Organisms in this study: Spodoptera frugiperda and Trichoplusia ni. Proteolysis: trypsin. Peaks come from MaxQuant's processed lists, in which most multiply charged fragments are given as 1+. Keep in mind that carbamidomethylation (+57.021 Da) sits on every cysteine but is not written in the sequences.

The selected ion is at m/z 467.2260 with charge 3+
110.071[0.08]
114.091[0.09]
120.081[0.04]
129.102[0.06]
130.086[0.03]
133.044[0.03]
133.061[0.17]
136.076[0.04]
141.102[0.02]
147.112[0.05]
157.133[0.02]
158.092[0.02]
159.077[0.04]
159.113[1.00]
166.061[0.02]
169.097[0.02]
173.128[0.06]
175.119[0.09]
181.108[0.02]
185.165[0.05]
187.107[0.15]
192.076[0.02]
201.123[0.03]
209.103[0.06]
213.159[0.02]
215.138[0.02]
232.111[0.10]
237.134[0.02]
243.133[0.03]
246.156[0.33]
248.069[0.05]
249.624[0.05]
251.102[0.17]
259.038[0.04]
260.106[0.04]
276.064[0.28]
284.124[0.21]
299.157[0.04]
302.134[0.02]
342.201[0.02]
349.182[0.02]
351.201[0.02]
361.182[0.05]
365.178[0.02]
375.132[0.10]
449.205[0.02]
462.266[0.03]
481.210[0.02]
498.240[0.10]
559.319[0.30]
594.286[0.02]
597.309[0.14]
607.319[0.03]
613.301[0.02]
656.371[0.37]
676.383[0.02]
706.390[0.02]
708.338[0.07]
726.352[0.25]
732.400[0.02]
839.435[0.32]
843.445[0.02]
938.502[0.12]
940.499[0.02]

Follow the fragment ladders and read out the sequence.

The precursor ion (m/z 467.2260, charge 3+) has a neutral mass of 1398.656 Da.

Take water plus a proton (19.018) as the start and read the y series from the C-terminus:
y1 175.119: +156.101 = R
y2 246.156: +71.037 = A
y3 361.182: +115.026 = D
y4 498.240: +137.058 = H
y5 597.309: +99.069 = V
y6 726.352: +129.043 = E
y7 839.435: +113.083 = L/I
y8 938.502: +99.067 = V
From the end of the y ladder to the whole peptide (MH+): 461.16 = an open gap

b series, read from the N-terminus, beginning at a proton (1.007):
b2 187.107: +186.100 = maybe S + V; order not shown
b3 302.134: +115.027 = D

Across the two ladders, b 302.134 to the complement of y 938.502: 160.03 = C(+57.02)

Partial sequence: [186.100 Da]DCVLEVHDAR. Any L could be I.

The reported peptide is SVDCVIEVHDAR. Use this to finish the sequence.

SV weighs 186.100, for the gap of 186.100.
Peptide mass: 1398.656 Da (calculated).

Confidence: confident
Identified fragments:
175.119,y1
246.156,y2
361.182,y3
498.240,y4
249.624,y4 2+
597.309,y5
299.157,y5 2+
726.352,y6
839.435,y7
938.502,y8
187.107,b2
302.134,b3
158.092,y1-NH3
481.210,y4-NH3
708.338,y6-H2O
169.097,b2-H2O
284.124,b3-H2O
159.113,a2
185.165,int VI-CO
213.159,int VI
215.138,int IE-CO
232.111,int CV-CO
237.134,int VH
243.133,int IE
248.069,int DC-CO
260.106,int CV
276.064,int DC
342.201,int VIE
375.132,int VDC
110.071,imm(H)
133.044,imm(C(cam))